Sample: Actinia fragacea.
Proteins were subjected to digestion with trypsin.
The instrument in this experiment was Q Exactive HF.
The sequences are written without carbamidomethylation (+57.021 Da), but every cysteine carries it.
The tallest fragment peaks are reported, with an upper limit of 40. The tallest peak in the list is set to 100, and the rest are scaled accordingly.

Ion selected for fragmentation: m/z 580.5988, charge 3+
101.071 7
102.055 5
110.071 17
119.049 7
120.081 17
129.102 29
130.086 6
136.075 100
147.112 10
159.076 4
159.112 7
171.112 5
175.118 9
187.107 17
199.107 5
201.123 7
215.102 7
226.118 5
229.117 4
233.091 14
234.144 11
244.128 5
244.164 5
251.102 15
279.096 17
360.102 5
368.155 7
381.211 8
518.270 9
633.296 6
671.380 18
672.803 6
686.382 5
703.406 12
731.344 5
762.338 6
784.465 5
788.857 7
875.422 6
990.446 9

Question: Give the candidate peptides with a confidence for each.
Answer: YDVEDKDLEDHFSK
How sure: 99%
Also possible: n/a

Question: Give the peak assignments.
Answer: 102.055 = E immonium, 110.071 = H immonium, 120.081 = F immonium, 129.102 = y1-H2O, 130.086 = y1-NH3, 136.075 = Y immonium, 147.112 = y1, 187.107 = DV-CO internal, 201.123 = VE-CO internal, 215.102 = DV internal, 229.117 = VE internal, 234.144 = y2, 244.128 = DK internal, 251.102 = a2, 279.096 = b2, 381.211 = y3, 518.270 = y4, 633.296 = y5, 672.803 = y11-H2O²⁺, 731.344 = y12²⁺, 762.338 = y6, 788.857 = y13²⁺, 875.422 = y7, 990.446 = y8

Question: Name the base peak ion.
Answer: You are looking at Y immonium at m/z 136.075, which corresponds to the immonium ion of tyrosine.